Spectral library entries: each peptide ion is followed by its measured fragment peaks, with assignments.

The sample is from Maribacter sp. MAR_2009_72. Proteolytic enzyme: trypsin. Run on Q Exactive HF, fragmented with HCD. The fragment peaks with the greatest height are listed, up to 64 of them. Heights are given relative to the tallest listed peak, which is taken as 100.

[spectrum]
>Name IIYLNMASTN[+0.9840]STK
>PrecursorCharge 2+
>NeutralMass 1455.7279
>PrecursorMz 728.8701
m/z,Intensity,annotation
104.053,12,imm M
110.072,17,
116.071,5,
120.081,17,
129.103,31,y1-H2O
130.087,12,y1-NH3
136.076,76,imm Y
147.113,23,y1
159.092,23,
169.097,9,
172.116,13,
175.120,9,
183.113,6,
183.150,5,
197.091,8,
199.180,100,a2
200.139,10,internal LN-CO
201.123,7,
214.119,35,
217.137,40,
227.103,5,
227.175,78,b2
228.134,7,internal LN
229.120,8,
245.132,11,
248.161,12,y2
249.160,36,internal IY-CO
260.197,7,
261.156,5,
277.154,22,internal IY
282.181,13,
283.145,16,
335.192,23,y3
345.219,9,
361.245,5,
369.212,7,
390.238,36,b3
391.197,15,internal YLN
450.220,23,y4
482.297,5,
485.345,9,
529.335,43,
536.294,8,
551.268,18,y5
592.294,7,
638.297,31,y6
685.370,13,
703.410,7,
709.337,36,y7
824.384,5,
840.372,25,y8
856.487,7,
904.931,6,
937.376,8,
954.415,51,y9
970.449,11,
971.496,7,
1038.526,6,
1059.513,6,
1067.502,26,y10
1068.491,11,
1071.584,6,
1230.567,40,y11
1261.595,7,
Probability: 0.99

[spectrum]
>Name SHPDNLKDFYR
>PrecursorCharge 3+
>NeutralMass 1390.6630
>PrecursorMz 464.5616
m/z,Intensity,annotation
104.053,6,
110.071,25,imm H
120.081,6,imm F
129.102,100,
130.086,13,
136.076,26,imm Y
143.118,9,
147.113,23,
152.081,9,
153.102,11,
158.092,7,y1-NH3
159.090,10,
166.061,10,
167.093,14,
169.133,16,
175.119,31,y1
179.093,9,
180.076,6,
185.092,6,
195.088,15,
197.103,24,a2
197.128,11,
197.165,11,
200.139,5,
201.105,20,
207.087,12,b2-H2O
208.071,27,
213.087,17,
225.098,89,b2
229.100,15,
235.143,11,
242.185,5,
327.129,30,internal PDN
333.191,7,
357.158,7,
385.254,7,
390.213,12,
412.216,10,
414.723,84,
419.201,9,
420.213,6,
423.706,10,
431.720,12,
432.220,99,
440.212,9,internal PDNL
456.769,26,
472.287,23,
478.252,12,y7 2+
485.250,29,y3
535.766,9,y8 2+
551.217,6,b5
574.333,6,
584.293,47,y9 2+
600.272,34,y4
600.350,33,
688.377,37,
728.372,32,y5
731.385,51,
791.466,7,
801.460,43,
828.441,21,
841.455,10,y6
955.499,13,y7
1070.521,13,y8
Probability: 0.99

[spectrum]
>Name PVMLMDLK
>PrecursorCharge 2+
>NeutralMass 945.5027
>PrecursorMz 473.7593
m/z,Intensity,annotation
69.070,1,
70.066,100,imm P
72.081,10,imm V
84.045,2,
84.081,11,imm K-NH3
86.097,36,imm L/I
88.039,2,imm D
101.108,1,imm K
102.055,2,
104.053,5,imm M
110.071,2,
120.081,9,
129.102,23,y1-H2O
130.086,11,y1-NH3
136.075,3,
147.113,25,y1
157.133,3,
159.091,2,
169.134,85,a2
169.148,2,
173.127,1,
175.119,3,
185.129,1,
197.129,41,b2
199.180,1,
201.123,2,internal DL-CO
203.120,3,internal VM-CO
213.370,2,
214.119,1,
215.139,3,
217.137,9,internal ML-CO
229.118,2,internal DL
231.115,3,internal VM
242.186,4,y2-H2O
243.169,1,y2-NH3
244.166,2,
245.132,9,internal ML
247.074,3,internal MD
260.165,1,
260.197,38,y2
288.203,2,
328.168,12,b3
344.200,2,internal VML
357.214,1,y3-H2O
360.159,12,internal LMD
375.225,8,y3
376.173,2,internal MLM
413.261,2,a4
441.251,5,b4
445.246,2,
456.206,1,
459.221,1,
491.199,12,internal MLMD
506.264,9,y4
576.292,1,
590.266,2,
592.275,3,
604.281,1,
619.350,11,y5
648.364,1,
687.318,4,b6
705.351,1,
750.388,28,y6
849.457,7,y7
Probability: 0.99

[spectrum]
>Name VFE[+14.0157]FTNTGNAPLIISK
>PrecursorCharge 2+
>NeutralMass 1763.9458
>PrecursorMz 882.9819
m/z,Intensity,annotation
129.102,36,y1-H2O
130.086,14,y1-NH3
136.076,15,
147.113,27,y1
159.092,8,
175.119,14,
211.144,10,internal PL
216.098,10,internal TN
216.134,11,y2-H2O
219.149,66,a2
220.853,9,
231.113,7,
234.145,79,y2
245.130,11,
247.144,100,b2
263.139,32,internal FE[+14.0157]-CO
273.123,9,internal FE[+14.0157]-H2O
291.134,35,internal FE[+14.0157]
324.229,20,internal PLI
345.180,8,
347.229,66,y3
374.172,17,
390.202,85,b3
425.248,14,
437.313,10,internal PLII
438.202,7,internal FE[+14.0157]F
442.276,14,
446.225,7,
460.312,24,y4
473.235,7,
509.280,7,
521.237,7,
537.266,7,b4
669.297,8,
670.450,96,y6
741.484,30,y7
741.903,39,
752.357,7,b6
764.398,8,
818.883,7,
855.537,15,y8
865.442,12,
874.458,18,
874.951,39,
875.416,9,
912.553,67,y9
995.560,7,
1013.600,42,y10
1077.502,7,b10-H2O
1078.487,9,b10-NH3
1095.518,12,b10
1097.640,10,
1110.616,15,y11-NH3
1127.646,50,y11
1210.681,9,y12-H2O
1211.668,18,y12-NH3
1228.690,67,y12
1296.656,7,
1324.656,14,
1357.747,7,y13-H2O
1358.743,11,y13-NH3
1375.757,41,y13
1518.825,14,y14
1591.797,7,
Probability: 0.90